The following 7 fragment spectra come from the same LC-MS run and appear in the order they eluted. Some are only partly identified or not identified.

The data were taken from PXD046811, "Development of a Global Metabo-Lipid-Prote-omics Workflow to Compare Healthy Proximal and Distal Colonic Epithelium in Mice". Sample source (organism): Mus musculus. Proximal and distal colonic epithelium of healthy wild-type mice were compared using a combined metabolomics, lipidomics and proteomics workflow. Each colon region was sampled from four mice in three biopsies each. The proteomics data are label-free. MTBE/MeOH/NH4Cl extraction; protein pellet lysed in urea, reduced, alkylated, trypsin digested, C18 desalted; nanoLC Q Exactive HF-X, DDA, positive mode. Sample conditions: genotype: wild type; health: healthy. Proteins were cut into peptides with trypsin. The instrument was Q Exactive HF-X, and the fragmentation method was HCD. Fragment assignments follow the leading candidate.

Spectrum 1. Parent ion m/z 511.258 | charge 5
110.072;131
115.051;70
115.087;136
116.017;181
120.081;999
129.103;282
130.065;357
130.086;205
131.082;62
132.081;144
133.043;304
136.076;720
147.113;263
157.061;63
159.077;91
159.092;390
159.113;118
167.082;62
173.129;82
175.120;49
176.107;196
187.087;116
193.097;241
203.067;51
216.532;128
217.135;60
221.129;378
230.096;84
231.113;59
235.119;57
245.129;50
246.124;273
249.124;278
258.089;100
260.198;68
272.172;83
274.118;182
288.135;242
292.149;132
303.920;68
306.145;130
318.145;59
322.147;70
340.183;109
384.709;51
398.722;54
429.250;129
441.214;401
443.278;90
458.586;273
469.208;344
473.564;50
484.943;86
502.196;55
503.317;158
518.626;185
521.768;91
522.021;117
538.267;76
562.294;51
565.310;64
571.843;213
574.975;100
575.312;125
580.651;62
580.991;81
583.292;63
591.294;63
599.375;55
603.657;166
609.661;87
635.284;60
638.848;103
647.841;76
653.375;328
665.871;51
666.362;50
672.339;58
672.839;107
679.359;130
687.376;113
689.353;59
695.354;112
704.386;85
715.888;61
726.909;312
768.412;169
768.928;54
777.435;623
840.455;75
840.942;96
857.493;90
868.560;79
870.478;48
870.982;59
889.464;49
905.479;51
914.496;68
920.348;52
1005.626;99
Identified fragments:
- y1 +K, 147.113
- y2 +L, 260.198
- y5 +PEI, 599.375
- y7 +LR, 868.560
- y8 +H, 1005.626
- y8++, 503.317
- y9++ +H, 571.843
- y10++ +Y, 653.375
- y11++ +F, 726.909
- y11+++, 484.943
- y12++ +T, 777.435
- y12+++, 518.626
- y13++ +W, 870.478
- y13+++, 580.651
- y14+++ +S, 609.661
- y16+++ +PC(cam), 695.354
- b2 +FT, 249.124
- b3 +G, 306.145
- b4 +Y, 469.208
- y1-H2O, 129.103
- y1-NH3, 130.086
- y12-NH3++, 768.928
- y14-NH3++, 905.479
- b2-H2O, 231.113
- b3-H2O, 288.135
- a2, 221.129
- a4, 441.214
- int. TG-CO, 131.082
- int. TG, 159.077
- int. PC(cam)-CO, 230.096
- int. SW-CO, 246.124
- int. PC(cam), 258.089
- int. SW, 274.118
- int. GYP, 318.145
- immonium H, 110.072
- immonium F, 120.081
- immonium C(cam), 133.043
- immonium Y, 136.076
- immonium W, 159.092
- y13+++ 13C, 580.991
- y13++ 13C, 870.982
Sequences that fit:
  FTGYPC(cam)SWTFYHHLRPEILK (secure, 99%)
Formula: C122H170N30O29S; Calculated mass: 2551.2471 Da; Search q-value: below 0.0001; Observed mass: 2551.254 Da; Residues whose order the peaks leave open: F1-T2, P5-C6, L14-R15, P16-I18

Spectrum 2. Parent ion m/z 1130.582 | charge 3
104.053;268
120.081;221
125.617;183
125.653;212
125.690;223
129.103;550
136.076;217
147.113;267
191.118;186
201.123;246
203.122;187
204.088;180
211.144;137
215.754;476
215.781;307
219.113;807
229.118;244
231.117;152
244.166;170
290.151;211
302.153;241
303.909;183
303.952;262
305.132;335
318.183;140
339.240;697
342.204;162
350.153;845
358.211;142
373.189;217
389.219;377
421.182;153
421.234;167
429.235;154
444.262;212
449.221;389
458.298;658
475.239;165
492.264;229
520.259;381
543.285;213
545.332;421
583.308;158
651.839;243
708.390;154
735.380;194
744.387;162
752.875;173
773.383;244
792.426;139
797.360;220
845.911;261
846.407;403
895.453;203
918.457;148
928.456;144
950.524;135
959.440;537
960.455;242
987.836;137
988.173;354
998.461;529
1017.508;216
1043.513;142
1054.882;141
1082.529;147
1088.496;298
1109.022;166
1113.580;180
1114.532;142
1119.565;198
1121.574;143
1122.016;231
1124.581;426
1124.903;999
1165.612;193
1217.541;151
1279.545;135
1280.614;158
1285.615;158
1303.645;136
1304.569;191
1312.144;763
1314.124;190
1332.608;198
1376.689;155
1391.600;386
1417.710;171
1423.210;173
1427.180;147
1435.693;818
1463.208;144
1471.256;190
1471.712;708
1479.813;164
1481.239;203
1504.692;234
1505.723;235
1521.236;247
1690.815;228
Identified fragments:
- y1 +K, 147.113
- y4 +PTL, 458.298
- y5 +S, 545.332
- y6 +Y, 708.390
- y8 +EL, 950.524
- y10 +SQ, 1165.612
- y10++, 583.308
- y11++ +H, 651.839
- y12 +D, 1417.710
- y13++ +S, 752.875
- y14 +W, 1690.815
- y14++, 845.911
- y15++ +V, 895.453
- y23++, 1312.144
- y26++ +PLK, 1481.239
- b2 +EV, 229.118
- b3 +L, 342.204
- b4 +S, 429.235
- b14++, 744.387
- b25++, 1423.210
- y1-H2O, 129.103
- y23-NH3++, 1303.645
- b14-H2O++, 735.380
- b15-NH3++, 792.426
- a2, 201.123
- prec-H2O+++, 1124.581
- prec-NH3+++, 1124.903
- int. PLK, 339.240
- int. VWS, 373.189
- immonium Y, 136.076
- y14++ 13C, 846.407
Sequences that fit:
  EVLSPLKPASSYQSLVWSDHSQELYSPTLK (secure, 99%)
Formula: C154H237N37O49; Calculated mass: 3388.7191 Da; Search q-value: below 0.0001; Protein match: Protein POF1B (Pof1b, Q8K4L4); Observed mass: 3388.724 Da; Residues whose order the peaks leave open: E1-V2, P5-K7, P8-S14, S21-Q22, E23-L24, P27-L29

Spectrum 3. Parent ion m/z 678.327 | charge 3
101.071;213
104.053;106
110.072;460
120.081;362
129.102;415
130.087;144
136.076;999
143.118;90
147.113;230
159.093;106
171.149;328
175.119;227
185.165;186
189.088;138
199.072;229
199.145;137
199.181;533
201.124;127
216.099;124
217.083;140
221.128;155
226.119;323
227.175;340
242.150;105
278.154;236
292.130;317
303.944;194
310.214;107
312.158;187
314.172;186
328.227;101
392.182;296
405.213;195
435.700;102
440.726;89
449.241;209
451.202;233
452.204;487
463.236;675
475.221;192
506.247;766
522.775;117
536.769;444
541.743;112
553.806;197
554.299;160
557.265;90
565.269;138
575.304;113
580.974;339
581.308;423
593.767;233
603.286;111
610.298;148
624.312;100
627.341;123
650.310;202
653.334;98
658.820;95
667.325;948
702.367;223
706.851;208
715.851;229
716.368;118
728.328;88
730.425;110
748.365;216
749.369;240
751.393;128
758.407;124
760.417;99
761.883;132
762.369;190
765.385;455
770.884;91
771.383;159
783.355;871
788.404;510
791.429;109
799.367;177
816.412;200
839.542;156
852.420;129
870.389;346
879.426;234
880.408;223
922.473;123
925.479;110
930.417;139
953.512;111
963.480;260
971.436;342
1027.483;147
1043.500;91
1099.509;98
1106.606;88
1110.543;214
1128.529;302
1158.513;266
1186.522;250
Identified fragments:
- y1 +R, 175.119
- y4 +NMH, 557.265
- y6 +PE, 783.355
- y6++, 392.182
- y7 +S, 870.389
- y7++, 435.700
- y8 +T, 971.436
- y9 +Q, 1099.509
- y10 +S, 1186.522
- y10++, 593.767
- y11++ +L, 650.310
- y12++ +L, 706.851
- y13++ +Q, 770.884
- y14++ +Y, 852.420
- b2 +ES, 217.083
- y9-NH3++, 541.743
- y13-H2O++, 761.883
- y13-NH3++, 762.369
- b2-H2O, 199.072
- b3-H2O, 312.158
- b4-H2O, 475.221
- b5-H2O, 603.286
- b6-H2O, 716.368
- a2, 189.088
- int. LYQ, 405.213
- immonium Q, 101.071
- immonium M, 104.053
- immonium H, 110.072
- immonium Y, 136.076
- y13++ 13C, 771.383
Sequences that fit:
  ESLYQLLSQTSPENMHR (probable, 90%)
Formula: C86H137N25O30S; Calculated mass: 2031.9684 Da; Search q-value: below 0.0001; Protein match: [F-actin]-monooxygenase MICAL1 (Mical1, Q8VDP3); Observed mass: 2031.959 Da; Residues whose order the peaks leave open: E1-S2, P12-E13, N14-H16
Further peaks fit a co-eluting peptide: QDRFAGLHFFNPVPMMK/3 at m/z 679.01, with y1 147.113, y2 278.154, y4 506.247, y6 702.367, b7 788.404, y7 816.412, y8 963.480, y9 1110.543

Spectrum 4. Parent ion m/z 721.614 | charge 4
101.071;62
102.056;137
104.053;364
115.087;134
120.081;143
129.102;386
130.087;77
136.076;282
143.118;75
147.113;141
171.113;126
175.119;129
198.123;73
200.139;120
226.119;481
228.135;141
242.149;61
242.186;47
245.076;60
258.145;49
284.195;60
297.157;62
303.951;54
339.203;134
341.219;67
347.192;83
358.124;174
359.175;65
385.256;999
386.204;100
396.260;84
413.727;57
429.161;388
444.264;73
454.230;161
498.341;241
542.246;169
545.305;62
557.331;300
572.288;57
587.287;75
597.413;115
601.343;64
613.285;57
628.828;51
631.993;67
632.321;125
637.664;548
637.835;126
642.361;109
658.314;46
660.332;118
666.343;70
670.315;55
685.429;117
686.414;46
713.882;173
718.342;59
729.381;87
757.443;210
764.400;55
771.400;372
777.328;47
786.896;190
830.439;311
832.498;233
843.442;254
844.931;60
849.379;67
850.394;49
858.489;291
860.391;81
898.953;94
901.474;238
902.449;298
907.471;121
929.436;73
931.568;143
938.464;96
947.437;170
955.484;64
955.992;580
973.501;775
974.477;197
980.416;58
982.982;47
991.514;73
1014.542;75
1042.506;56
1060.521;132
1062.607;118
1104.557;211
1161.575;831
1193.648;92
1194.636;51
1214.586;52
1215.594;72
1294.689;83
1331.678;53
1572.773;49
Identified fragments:
- y1 +K, 147.113
- y3 +AE, 347.192
- y5 +PI, 557.331
- y6 +K, 685.429
- y7 +F, 832.498
- y8 +V, 931.568
- y9 +M, 1062.607
- y10 +M, 1193.648
- y11 +T, 1294.689
- y12++ +Y, 729.381
- y13 +D, 1572.773
- y13++, 786.896
- y14++ +I, 843.442
- y15++ +Q, 907.471
- y16++ +P, 955.992
- y16+++, 637.664
- y17++ +A, 991.514
- b2 +LK, 242.186
- b7, 642.361
- b8 +E, 771.400
- b8++, 386.204
- b9 +M, 902.449
- y1-H2O, 129.102
- y1-NH3, 130.087
- y2-H2O, 258.145
- y15-NH3++, 898.953
- y17-NH3++, 982.982
- b4-NH3, 339.203
- b10-H2O, 955.484
- int. APQ, 297.157
- int. PQID, 454.230
- int. PQIDYT, 718.342
- immonium Q, 101.071
- immonium E, 102.056
- immonium M, 104.053
- immonium F, 120.081
- immonium Y, 136.076
Sequences that fit:
  LKGGTNAEMAPQIDYTMMVFKPIAEK (secure, 99%)
Formula: C128H207N31O38S3; Calculated mass: 2882.4380 Da; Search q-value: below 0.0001; Protein match: RNA 3'-terminal phosphate cyclase (RtcA, Q9D7H3); Observed mass: 2882.427 Da; Residues whose order the peaks leave open: L1-K2, G3-A7, P22-I23, A24-E25

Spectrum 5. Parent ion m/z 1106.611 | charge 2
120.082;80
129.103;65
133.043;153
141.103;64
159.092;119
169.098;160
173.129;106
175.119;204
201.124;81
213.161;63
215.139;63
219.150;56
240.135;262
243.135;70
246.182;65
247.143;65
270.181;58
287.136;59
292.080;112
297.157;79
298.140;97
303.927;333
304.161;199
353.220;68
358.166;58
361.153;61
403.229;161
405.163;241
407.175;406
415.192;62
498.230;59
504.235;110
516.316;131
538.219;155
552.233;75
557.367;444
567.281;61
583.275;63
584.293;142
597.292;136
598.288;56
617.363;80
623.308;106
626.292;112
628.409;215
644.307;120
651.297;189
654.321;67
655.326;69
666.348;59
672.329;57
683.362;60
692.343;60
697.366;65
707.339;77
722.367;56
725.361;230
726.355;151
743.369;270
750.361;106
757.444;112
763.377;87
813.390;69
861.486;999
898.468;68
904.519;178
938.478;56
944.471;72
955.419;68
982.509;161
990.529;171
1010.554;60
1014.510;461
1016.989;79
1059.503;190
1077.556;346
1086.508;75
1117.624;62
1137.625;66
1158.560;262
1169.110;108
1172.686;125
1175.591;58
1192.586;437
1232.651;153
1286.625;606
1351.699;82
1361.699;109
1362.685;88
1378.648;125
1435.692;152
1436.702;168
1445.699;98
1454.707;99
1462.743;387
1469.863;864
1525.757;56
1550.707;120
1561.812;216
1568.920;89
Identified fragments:
- y12, 1172.686
- y15 +PTV, 1469.863
- y16 +V, 1568.920
- b4, 358.166
- b5 +G, 415.192
- b7 +TQ, 644.307
- b8 +V, 743.369
- y1-H2O, 129.103
- b6-H2O, 498.230
- b7-H2O, 626.292
- b8-H2O, 725.361
- b8-NH3, 726.355
Sequences that fit:
  AASQGTQVPTVTEGVAAALLLSK (uncertain, 60%)
Observed mass: 2211.207 Da
Further peaks fit a co-eluting peptide: FVC(cam)MLVTEDNVFEAPTLVK/2 at m/z 1106.55, with y2 246.182, b2 247.143, b3 407.175, y5 557.367, b5 651.297, b6 750.361, y7 757.444, y10 1117.624, y11 1232.651, y12 1361.699, y13 1462.743, y14 1561.812

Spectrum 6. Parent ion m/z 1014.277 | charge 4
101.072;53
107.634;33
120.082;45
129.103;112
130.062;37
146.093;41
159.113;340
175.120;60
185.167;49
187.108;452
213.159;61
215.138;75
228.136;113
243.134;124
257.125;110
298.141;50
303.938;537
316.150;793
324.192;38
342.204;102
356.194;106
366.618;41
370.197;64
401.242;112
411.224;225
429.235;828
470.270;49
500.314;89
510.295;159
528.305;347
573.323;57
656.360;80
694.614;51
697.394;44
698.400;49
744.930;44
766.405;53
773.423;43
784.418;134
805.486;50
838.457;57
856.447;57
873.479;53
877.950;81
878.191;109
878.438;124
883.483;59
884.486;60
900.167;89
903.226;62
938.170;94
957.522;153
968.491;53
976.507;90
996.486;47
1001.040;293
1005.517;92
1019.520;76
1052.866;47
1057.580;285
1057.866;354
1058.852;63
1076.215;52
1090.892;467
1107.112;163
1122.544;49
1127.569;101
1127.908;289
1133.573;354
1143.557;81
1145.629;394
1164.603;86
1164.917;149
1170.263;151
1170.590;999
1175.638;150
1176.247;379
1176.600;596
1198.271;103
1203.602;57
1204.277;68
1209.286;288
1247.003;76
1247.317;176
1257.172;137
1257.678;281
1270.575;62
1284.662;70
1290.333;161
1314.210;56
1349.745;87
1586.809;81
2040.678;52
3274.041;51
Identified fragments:
- y1 +R, 175.120
- y7, 805.486
- y10 +PQD, 1145.629
- y10++, 573.323
- y14++, 773.423
- y16++ +LS, 873.479
- y18++ +PA, 957.522
- y19++ +S, 1001.040
- y20++ +I, 1057.580
- y21++ +V, 1107.112
- y22++ +H, 1175.638
- y23++ +Y, 1257.172
- y23+++, 838.457
- y26+++ +DAI, 938.170
- y27+++ +D, 976.507
- y28+++ +E, 1019.520
- y29+++ +D, 1057.866
- y30+++ +V, 1090.892
- y31+++ +Q, 1133.573
- y32+++ +Q, 1176.247
- y33+++ +V, 1209.286
- y34+++ +L, 1247.003
- b2 +SV, 187.108
- b3 +E, 316.150
- b4 +L, 429.235
- b5 +V, 528.305
- b6 +Q, 656.360
- b7 +Q, 784.418
- b8 +V, 883.483
- b10 +DE, 1127.569
- b33+++, 1203.602
- b3-H2O, 298.141
- b4-H2O, 411.224
- b5-H2O, 510.295
- b7-H2O, 766.405
- a2, 159.113
- int. LV, 213.159
- int. EL-CO, 215.138
- int. EL, 243.134
- int. QQ, 257.125
- int. VEL-H2O, 324.192
- int. VEL, 342.204
- int. VQQ, 356.194
- immonium Q, 101.072
- immonium F, 120.082
- b8 13C, 884.486
- y23++ 13C, 1257.678
Sequences that fit:
  SVELVQQVDEDDAIYHVISPALSGNTKPQDFVILASR (secure, 99%)
Formula: C179H285N47O60; Calculated mass: 4053.0695 Da; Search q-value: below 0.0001; Protein match: Acyl-coenzyme A thioesterase 11 (Acot11, Q8VHQ9); Observed mass: 4053.079 Da; Residues whose order the peaks leave open: S1-V2, D12-I14, P20-A21, L22-S23, G24-K27, P28-D30, F31-I33, L34-S36

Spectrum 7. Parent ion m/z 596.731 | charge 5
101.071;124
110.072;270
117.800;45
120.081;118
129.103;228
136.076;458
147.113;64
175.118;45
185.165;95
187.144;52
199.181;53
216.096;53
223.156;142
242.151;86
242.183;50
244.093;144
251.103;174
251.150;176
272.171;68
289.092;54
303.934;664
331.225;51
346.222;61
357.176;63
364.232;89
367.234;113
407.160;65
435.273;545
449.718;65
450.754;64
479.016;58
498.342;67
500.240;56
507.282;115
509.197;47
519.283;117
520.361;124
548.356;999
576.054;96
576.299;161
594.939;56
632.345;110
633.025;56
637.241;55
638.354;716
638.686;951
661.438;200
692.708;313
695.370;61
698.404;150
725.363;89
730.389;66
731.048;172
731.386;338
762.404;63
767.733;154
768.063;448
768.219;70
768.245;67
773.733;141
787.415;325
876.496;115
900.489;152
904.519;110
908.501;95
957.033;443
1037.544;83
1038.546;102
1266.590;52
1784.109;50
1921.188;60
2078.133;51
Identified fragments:
- y1 +R, 175.118
- y2 +P, 272.171
- y4 +LL, 498.342
- y6 +C(cam)E, 787.415
- y7 +L, 900.489
- y7++, 450.754
- y8 +H, 1037.544
- y8++, 519.283
- y12++, 730.389
- y15++ +SLR, 908.501
- y16++ +P, 957.033
- y16+++, 638.354
- y17++ +Y, 1038.546
- y17+++, 692.708
- y18+++ +D, 731.048
- y19+++ +Q, 773.733
- b2 +HI, 251.150
- b3 +L, 364.232
- b4 +A, 435.273
- b5 +I, 548.356
- b6 +L, 661.438
- b6++, 331.225
- b8 +QD, 904.519
- b3-H2O, 346.222
- a2, 223.156
- a5, 520.361
- int. QD-CO, 216.096
- int. LQ, 242.151
- int. QD, 244.093
- int. LQD, 357.176
- immonium Q, 101.071
- immonium H, 110.072
- immonium Y, 136.076
- y16+++ 13C, 638.686
- y18+++ 13C, 731.386
Sequences that fit:
  HILAILQDYPSLRPPIDHLC(cam)ELLPR (secure, 99%)
Formula: C136H219N37O36S; Calculated mass: 2978.6164 Da; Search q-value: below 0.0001; Protein match: NADPH--cytochrome P450 reductase (Por, P37040); Observed mass: 2978.619 Da; Residues whose order the peaks leave open: H1-I2, S11-R13, P14-D17, C20-E21